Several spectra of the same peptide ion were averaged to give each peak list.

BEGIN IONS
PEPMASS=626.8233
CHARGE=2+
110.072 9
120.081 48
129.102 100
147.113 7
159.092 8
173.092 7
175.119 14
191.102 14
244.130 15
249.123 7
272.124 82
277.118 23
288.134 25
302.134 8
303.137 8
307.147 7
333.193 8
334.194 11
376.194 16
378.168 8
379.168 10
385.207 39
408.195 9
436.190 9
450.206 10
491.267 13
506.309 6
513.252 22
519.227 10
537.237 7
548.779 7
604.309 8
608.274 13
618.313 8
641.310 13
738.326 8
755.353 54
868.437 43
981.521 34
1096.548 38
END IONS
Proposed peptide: [Carbamidomethyl]-VDLLNQHSNR
Match confidence: high, 98%
Organism: Escherichia coli
Annotation: 110.072 immonium H; 129.102 a1; 175.119 y1; 244.130 a2; 272.124 b2; 376.194 y3; 385.207 b3; 491.267 y8^2+; 513.252 y4; 548.779 y9^2+; 618.313 precursor-NH3^2+; 641.310 y5; 738.326 y6-NH3; 755.353 y6; 868.437 y7; 981.521 y8; 1096.548 y9

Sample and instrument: The sample material stems from Escherichia coli. Peptides were fragmented with HCD.